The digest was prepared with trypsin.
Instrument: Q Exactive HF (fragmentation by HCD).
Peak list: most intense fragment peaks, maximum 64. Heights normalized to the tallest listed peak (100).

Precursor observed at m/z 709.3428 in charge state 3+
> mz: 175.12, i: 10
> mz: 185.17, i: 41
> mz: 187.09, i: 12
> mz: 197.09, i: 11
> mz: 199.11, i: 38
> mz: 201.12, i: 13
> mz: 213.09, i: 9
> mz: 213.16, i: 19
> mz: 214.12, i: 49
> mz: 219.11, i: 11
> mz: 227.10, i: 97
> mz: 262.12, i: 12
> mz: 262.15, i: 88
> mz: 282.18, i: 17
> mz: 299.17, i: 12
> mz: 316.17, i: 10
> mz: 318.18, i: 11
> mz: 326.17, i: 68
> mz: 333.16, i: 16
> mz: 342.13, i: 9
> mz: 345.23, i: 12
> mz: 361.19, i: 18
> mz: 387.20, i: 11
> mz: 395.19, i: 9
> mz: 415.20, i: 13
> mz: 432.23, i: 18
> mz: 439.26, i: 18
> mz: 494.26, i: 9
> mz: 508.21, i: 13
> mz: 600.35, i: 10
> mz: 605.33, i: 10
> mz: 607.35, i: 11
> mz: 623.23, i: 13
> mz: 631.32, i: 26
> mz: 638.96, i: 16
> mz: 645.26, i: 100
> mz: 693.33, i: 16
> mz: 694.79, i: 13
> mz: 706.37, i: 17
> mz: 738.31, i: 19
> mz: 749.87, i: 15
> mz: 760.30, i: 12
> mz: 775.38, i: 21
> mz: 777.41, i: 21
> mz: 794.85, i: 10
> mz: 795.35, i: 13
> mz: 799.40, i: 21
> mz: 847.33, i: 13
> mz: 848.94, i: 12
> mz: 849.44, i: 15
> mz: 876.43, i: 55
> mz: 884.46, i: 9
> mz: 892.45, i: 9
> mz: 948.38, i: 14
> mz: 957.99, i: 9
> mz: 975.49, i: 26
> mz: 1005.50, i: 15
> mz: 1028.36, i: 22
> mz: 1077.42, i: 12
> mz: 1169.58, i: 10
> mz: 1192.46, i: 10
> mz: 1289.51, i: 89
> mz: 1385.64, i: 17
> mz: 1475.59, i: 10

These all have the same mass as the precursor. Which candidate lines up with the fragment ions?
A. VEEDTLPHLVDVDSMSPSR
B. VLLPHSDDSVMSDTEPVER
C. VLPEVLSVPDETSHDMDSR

Answer: C, VLPEVLSVPDETSHDMDSR.

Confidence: confident, 99%
Peak identities:
175.12,y1
185.17,a2
213.16,b2
262.15,y2
326.17,int PEV
342.13,int PDE
439.26,b4
508.21,y4
645.26,y11++
694.79,y12++
738.31,y13++
760.30,y6
794.85,y14++
795.35,y14++ iso1
847.33,y7
948.38,y8
1077.42,y9
1192.46,y10
1289.51,y11
1475.59,y13
Another precursor seems to contribute: VNFAVVITDGHVTGSPC(cam)GGIK (3+), giving b2 214.12, b3 361.19, b4 432.23, y6 631.32, y8 775.38, y9 876.43, y10 975.49, y12 1169.58